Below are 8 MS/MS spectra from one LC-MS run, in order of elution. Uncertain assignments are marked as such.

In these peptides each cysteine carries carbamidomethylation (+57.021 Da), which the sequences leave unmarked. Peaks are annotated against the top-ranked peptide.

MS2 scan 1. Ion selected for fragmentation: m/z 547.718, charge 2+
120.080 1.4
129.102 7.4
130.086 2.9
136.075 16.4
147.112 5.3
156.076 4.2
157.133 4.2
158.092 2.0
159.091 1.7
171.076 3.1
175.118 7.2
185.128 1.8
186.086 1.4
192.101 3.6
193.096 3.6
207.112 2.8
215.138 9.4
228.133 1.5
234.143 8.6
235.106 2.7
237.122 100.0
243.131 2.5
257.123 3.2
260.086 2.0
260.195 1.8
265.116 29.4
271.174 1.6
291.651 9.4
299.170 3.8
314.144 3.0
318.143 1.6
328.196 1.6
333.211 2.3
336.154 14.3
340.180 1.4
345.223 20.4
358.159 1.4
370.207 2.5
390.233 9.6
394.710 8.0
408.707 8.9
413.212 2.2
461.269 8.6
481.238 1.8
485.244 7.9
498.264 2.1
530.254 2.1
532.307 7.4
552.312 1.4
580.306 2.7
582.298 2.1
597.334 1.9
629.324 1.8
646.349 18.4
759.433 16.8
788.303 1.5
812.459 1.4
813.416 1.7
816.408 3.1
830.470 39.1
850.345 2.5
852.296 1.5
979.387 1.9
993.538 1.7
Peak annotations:
156.076	y1 +H
257.123	y2 +T
852.296	y7
243.131	b2 +IE
358.159	b3 +D
788.303	y7-CH4SO
215.138	a2
Shortlist: {"IEDMAM(+15.99)MTH": 0.10, "IEDM(+15.99)AMMTH": 0.10, "IEDMAMM(+15.99)TH": 0.05, "LEDMAMM(+15.99)TH": 0.05}

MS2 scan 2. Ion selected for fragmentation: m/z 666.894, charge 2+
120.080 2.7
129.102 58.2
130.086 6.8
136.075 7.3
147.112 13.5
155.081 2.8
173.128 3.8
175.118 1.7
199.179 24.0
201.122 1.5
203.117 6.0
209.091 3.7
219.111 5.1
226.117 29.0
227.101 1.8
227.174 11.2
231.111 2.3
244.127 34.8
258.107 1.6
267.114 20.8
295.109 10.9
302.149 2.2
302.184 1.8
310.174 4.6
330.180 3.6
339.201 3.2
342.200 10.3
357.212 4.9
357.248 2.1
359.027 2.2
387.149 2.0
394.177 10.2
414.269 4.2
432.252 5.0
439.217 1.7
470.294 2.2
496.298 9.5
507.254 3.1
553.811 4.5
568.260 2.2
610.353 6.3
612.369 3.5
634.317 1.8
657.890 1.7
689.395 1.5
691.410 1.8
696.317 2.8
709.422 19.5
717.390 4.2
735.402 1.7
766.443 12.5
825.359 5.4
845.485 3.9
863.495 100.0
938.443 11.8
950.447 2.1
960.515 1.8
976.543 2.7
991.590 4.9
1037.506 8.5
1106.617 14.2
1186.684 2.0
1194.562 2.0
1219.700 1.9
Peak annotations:
147.112	y1 +K
357.248	y3 +PI
414.269	y4 +G
612.369	y6 +PT
709.422	y7 +P
766.443	y8 +G
863.495	y9 +P
432.252	y9 2+
991.590	y10 +K
496.298	y10 2+
1106.617	y11 +D
553.811	y11 2+
1219.700	y12 +L
610.353	y12 2+
227.174	b2 +IL
342.200	b3 +D
470.294	b4 +K
976.543	b10
1186.684	b12 +PI
129.102	y1-H2O
130.086	y1-NH3
691.410	y7-H2O
845.485	y9-H2O
199.179	a2
657.890	parent-H2O 2+
155.081	int. PG
244.127	int. DK
357.212	int. LDK
507.254	int. PGPPTG
Shortlist: {"ILDKPGPPTGPIK": 0.99}

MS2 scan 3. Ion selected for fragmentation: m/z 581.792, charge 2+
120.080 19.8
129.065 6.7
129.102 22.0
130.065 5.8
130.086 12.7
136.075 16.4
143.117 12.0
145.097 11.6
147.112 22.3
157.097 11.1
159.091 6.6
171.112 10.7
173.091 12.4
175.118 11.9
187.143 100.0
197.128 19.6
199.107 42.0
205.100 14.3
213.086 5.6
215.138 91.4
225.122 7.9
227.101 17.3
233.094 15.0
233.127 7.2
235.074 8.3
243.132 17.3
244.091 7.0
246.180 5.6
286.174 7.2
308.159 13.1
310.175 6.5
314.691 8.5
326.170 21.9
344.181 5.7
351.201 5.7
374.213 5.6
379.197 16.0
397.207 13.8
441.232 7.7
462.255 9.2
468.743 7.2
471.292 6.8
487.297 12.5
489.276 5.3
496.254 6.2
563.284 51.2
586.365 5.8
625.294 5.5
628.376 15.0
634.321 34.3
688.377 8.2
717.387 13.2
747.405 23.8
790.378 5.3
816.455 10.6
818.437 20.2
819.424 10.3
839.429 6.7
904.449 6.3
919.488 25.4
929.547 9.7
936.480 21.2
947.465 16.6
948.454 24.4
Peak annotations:
147.112	y1 +K
310.175	y2 +Y
496.254	y3 +W
625.294	y4 +E
839.429	y6 +TI
936.480	y7 +P
468.743	y7 2+
227.101	b2 +PE
129.102	y1-H2O
130.086	y1-NH3
199.107	a2
136.075	imm(Y)
159.091	imm(W)
Shortlist: {"PEPTIEWYK": 0.90}

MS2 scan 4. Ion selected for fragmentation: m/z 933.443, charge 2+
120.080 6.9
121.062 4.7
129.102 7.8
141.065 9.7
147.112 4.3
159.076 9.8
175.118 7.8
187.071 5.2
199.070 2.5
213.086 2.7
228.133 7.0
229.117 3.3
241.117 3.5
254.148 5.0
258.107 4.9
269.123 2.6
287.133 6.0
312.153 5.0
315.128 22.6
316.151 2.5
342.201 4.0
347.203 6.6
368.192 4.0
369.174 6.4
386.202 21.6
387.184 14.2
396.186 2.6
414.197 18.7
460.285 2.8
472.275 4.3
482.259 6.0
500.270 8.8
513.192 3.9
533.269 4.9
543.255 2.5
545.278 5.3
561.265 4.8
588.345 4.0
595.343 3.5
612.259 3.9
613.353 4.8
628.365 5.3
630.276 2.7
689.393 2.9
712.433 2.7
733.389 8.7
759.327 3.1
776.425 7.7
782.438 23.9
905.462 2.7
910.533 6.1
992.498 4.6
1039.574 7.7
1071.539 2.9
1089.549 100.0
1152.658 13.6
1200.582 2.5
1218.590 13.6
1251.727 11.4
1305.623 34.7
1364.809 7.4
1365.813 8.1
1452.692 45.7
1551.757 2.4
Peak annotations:
175.118	y1 +R
347.203	y3 +TA
460.285	y4 +I
588.345	y6 +GA
689.393	y7 +T
776.425	y8 +S
905.462	y9 +E
992.498	y10 +S
1089.549	y11 +P
545.278	y11 2+
1218.590	y12 +E
1305.623	y13 +S
1452.692	y14 +F
1551.757	y15 +V
187.071	b2 +N(+0.98)A
258.107	b3 +A
315.128	b4 +G
414.197	b5 +V
561.265	b6 +F
1071.539	y11-H2O
1200.582	y12-H2O
396.186	b5-H2O
543.255	b6-H2O
759.327	b8-H2O
159.076	a2
287.133	a4
386.202	a5
533.269	a6
228.133	int. AGV
120.080	imm(F)
Shortlist: {"N(+0.98)AAGVFSEPSESTGAITAR": 0.98}

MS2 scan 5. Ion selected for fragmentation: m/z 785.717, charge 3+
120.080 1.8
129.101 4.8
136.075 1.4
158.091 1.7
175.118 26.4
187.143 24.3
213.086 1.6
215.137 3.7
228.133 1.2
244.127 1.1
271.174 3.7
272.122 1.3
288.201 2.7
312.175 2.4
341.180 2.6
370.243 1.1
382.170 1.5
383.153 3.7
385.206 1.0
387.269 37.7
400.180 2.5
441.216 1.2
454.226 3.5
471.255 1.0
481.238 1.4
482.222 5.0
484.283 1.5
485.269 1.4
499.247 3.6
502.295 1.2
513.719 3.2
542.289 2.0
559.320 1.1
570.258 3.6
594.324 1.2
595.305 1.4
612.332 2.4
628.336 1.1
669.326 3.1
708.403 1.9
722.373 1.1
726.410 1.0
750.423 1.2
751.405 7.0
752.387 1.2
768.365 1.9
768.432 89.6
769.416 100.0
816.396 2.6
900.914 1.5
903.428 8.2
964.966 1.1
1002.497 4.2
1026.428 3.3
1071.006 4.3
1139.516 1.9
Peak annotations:
175.118	y1 +R
312.175	y2 +H
441.216	y3 +E
570.258	y4 +E
669.326	y5 +V
816.396	y6 +F
903.428	y7 +S
1002.497	y8 +V
900.914	y15 2+
964.966	y16 2+ +K
1071.006	y18 2+ +PD
215.137	b2 +TI
158.091	y1-NH3
187.143	a2
341.180	int. PDK
120.080	imm(F)
Shortlist: {"TIPDKPNSEEEIVSFVEEHR": 0.99}

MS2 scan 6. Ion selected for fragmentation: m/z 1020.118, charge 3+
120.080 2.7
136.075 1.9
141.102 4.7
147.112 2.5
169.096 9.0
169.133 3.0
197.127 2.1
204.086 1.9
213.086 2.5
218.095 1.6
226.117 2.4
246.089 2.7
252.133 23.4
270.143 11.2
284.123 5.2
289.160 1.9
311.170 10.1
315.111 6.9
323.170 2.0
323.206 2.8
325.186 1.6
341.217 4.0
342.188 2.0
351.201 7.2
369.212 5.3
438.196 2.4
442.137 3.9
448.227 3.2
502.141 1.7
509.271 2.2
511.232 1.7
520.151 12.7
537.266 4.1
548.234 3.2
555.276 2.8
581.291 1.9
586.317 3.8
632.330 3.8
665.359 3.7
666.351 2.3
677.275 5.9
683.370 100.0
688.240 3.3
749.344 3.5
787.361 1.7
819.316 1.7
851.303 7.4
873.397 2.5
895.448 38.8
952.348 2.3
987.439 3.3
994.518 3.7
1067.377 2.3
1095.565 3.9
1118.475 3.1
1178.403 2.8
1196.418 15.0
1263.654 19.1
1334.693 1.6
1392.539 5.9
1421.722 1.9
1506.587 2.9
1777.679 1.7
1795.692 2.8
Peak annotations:
147.112	y1 +K
586.317	y5
683.370	y6 +P
342.188	y6 2+
895.448	y8 +PD
448.227	y8 2+
994.518	y9 +V
1095.565	y10 +T
1263.654	y12 +PA
632.330	y12 2+
1334.693	y13 +A
1421.722	y14 +S
315.111	b3 +CGP
665.359	y6-H2O
141.102	int. PA-CO
169.096	int. PA
169.133	int. PV-CO
197.127	int. PV
213.086	int. PD
252.133	int. PAT-H2O
270.143	int. PAT
284.123	int. PGE
369.212	int. PATV
438.196	int. PPEN
537.266	int. PPENV
548.234	int. PAYTD
581.291	int. PATVPD
677.275	int. PAYTDE
136.075	imm(Y)
Shortlist: {"CGPGEPAYTDEPVN(+0.98)M(+15.99)SAPATVPDPPENVK selected as M+2": 0.60, "CGP(+15.99)GEPAYTDEPVNMSAPATVPDPPENVK selected as M+3": 0.15, "CGPGEPAYTDEPVNM(+15.99)SAPATVPDPPENVK selected as M+3": 0.05}

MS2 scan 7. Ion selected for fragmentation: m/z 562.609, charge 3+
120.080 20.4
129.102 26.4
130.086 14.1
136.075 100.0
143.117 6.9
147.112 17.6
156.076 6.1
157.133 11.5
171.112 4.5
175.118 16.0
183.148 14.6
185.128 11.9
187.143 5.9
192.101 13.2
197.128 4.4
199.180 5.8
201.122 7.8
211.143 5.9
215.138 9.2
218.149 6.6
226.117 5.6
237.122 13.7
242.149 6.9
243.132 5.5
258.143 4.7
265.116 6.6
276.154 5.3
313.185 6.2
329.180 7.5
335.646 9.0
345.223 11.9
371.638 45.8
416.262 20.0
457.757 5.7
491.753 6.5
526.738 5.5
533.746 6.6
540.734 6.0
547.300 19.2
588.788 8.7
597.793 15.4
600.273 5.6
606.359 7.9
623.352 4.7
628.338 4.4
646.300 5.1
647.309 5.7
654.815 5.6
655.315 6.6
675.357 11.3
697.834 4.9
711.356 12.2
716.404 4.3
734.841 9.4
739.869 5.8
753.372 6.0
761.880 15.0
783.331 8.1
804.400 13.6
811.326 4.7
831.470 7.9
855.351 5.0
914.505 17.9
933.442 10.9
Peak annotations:
147.112	y1 +K
218.149	y2 +A
606.359	y5 +FLQ
831.470	y7 +PQ
597.793	y10 2+ +PD(+37.95)L
654.815	y11 2+ +N
711.356	y12 2+ +L
761.880	y13 2+ +T
265.116	b2 +YT
855.351	b7
129.102	y1-H2O
130.086	y1-NH3
201.122	y2-NH3
329.180	y3-NH3
588.788	y10-H2O 2+
646.300	y11-NH3 2+
753.372	y13-NH3 2+
237.122	a2
313.185	int. LQA
120.080	imm(F)
136.075	imm(Y)
655.315	y11 2+ isotope
Shortlist: {"YTLNPDLPQFLQAK plus a calcium ion in place of two protons (+37.947 Da), site not determined": 0.90}

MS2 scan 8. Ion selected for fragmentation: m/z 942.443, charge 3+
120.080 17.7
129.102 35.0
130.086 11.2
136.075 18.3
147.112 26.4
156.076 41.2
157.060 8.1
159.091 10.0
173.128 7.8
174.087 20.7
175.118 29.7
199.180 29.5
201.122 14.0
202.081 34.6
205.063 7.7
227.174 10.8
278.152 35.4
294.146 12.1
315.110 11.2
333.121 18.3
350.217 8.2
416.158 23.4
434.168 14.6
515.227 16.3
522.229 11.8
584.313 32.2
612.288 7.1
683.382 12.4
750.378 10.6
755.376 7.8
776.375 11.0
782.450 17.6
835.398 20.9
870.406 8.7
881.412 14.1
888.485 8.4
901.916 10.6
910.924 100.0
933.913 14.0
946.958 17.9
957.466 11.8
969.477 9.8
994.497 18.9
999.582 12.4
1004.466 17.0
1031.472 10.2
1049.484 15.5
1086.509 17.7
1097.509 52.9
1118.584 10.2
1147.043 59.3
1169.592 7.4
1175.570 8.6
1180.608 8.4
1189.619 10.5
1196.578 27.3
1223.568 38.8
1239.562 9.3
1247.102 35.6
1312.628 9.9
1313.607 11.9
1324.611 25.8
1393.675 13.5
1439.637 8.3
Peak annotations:
175.118	y1 +R
881.412	y7
994.497	y8 +I
1324.611	y12
1439.637	y13 +D
946.958	y17 2+
1004.466	y18 2+ +D
1097.509	y19 2+ +W
1147.043	y20 2+ +V
1196.578	y21 2+ +V
1247.102	y22 2+ +T
1312.628	y23 2+ +M
202.081	b2 +NS
333.121	b3 +M
434.168	b4 +T
315.110	b3-H2O
416.158	b4-H2O
515.227	b5-H2O
174.087	a2
173.128	int. TV-CO
201.122	int. TV
120.080	imm(F)
136.075	imm(Y)
159.091	imm(W)
Shortlist: {"NSMTVVWDRPTVDGGSEIN(-17.03)GYFLER": 0.65}

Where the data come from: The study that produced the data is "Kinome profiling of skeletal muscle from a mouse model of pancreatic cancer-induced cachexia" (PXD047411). Sample: Mus musculus. Experimental condition: strain: C57BL/6J; material: quadriceps muscle; extract: multiplexed kinase inhibitor bead enrichment. Protease: trypsin. Acquired on Q Exactive HF with HCD.